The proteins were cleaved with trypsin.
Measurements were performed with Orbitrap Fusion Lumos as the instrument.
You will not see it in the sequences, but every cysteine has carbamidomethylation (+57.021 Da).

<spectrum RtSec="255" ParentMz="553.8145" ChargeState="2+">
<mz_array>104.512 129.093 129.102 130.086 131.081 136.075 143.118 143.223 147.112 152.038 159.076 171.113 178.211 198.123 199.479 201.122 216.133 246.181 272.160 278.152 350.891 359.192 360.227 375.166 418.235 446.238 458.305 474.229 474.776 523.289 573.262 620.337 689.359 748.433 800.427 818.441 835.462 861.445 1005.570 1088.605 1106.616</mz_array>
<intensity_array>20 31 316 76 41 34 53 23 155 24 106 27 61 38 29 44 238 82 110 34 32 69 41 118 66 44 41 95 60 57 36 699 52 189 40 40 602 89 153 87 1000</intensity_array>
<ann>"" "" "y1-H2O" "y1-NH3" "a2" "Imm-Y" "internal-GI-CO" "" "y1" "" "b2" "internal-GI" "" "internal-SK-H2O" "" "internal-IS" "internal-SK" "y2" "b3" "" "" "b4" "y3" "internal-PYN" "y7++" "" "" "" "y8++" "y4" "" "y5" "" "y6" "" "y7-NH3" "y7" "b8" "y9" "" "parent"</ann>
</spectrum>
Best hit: TGISKPYNVK (very strong, 99%)
Calculated monoisotopic mass: 1105.6132 Da | Bonds covered: 9 of 9 | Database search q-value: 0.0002 | Precursor neutral mass: 1105.614 Da